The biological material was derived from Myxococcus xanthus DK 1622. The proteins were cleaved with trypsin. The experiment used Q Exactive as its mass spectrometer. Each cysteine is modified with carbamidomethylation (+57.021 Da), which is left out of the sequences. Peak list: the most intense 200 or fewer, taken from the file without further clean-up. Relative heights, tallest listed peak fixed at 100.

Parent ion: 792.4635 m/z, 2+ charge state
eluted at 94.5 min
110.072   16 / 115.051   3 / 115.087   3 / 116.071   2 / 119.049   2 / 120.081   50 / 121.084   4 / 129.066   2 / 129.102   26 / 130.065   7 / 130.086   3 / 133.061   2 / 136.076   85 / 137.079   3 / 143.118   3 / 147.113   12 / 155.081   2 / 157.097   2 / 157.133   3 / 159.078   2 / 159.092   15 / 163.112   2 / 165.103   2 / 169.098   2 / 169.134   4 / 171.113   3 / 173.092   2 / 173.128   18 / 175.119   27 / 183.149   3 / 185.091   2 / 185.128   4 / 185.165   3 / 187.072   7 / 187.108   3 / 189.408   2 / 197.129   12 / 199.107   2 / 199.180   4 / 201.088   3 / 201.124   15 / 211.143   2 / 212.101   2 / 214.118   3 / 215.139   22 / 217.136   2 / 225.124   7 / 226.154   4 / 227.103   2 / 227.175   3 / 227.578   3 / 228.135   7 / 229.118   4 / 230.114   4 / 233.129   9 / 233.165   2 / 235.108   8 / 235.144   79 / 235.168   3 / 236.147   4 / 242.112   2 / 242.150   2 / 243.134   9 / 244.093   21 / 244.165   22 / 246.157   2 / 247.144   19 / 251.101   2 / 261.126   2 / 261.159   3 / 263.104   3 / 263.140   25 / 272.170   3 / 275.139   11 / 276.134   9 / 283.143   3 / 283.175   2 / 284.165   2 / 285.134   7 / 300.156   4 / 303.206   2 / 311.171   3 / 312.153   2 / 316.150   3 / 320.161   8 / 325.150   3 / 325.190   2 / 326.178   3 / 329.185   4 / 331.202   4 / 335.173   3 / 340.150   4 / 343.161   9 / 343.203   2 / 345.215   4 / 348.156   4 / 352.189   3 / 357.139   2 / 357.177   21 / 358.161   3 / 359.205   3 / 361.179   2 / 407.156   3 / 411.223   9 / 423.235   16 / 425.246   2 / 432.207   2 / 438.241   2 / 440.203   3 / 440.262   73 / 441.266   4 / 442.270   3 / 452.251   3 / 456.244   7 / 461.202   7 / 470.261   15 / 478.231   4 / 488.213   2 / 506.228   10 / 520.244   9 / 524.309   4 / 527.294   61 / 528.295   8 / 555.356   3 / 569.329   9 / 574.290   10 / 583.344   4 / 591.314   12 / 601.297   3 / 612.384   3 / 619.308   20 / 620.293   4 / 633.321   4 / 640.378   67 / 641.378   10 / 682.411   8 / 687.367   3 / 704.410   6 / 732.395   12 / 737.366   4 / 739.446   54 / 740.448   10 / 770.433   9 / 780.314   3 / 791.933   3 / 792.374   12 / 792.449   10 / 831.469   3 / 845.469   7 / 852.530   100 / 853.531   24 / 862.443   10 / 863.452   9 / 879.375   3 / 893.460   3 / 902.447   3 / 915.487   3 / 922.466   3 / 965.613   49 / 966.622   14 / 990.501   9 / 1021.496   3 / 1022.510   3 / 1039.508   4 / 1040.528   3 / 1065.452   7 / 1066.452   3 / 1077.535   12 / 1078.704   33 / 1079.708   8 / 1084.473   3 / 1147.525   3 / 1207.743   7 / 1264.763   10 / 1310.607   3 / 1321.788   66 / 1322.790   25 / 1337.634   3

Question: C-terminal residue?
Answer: R = arginine.

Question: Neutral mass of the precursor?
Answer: 1582.912 Da, which is the difference m/z − 1.00728 multiplied by 2.

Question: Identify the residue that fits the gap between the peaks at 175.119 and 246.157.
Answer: That is a gap of 71.038, so it matches alanine (A) (residue mass 71.037).

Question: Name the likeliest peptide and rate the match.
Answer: YVGGELILVLSPPAR (prob. 99%)

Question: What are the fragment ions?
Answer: 852.530: y8; 136.076: immonium Y; 235.144: a2; 440.262: y4; 640.378: y6; 1321.788: y13; 527.294: y5; 739.446: y7; 965.613: y9; 1078.704: y10; 175.119: y1; 129.102: internal VG-CO; 1322.790: y13 iso1; 263.140: b2; 853.531: y8 iso1; 357.177: internal GGEL; 244.093: internal GGE; 619.308: b6; 173.128: internal LS-CO; 423.235: y4-NH3; 201.124: internal LS; 966.622: y9 iso1; 732.395: b7; 591.314: a6; 506.228: b5; 740.448: y7 iso1; 641.378: y6 iso1; 1264.763: y12; 343.161: internal VGGE; 320.161: b3; 1079.708: y10 iso1; 528.295: y5 iso1; 1207.743: y11; 187.072: internal GE; 478.231: a5; 441.266: y4 iso1; 236.147: a2 iso1; 199.180: internal LI-CO; 300.156: internal GEL; 326.178: y3-NH3; 137.079: immonium Y iso1; 115.051: internal GG; 227.175: internal LI; 214.118: internal VGG; 601.297: b6-H2O; 488.213: b5-H2O; 159.078: internal GE-CO; 157.097: internal VG; 169.098: internal PA; 185.091: internal SP; 246.157: y2
Likely also present: ELDLFHFHPYSPGSAFWTPK, 3+, precursor 792.72. Ions: 147.113: y1; 243.134: b2; 244.165: y2; 345.215: y3; 358.161: b3; 902.447: b7; 990.501: y9; 1077.535: y10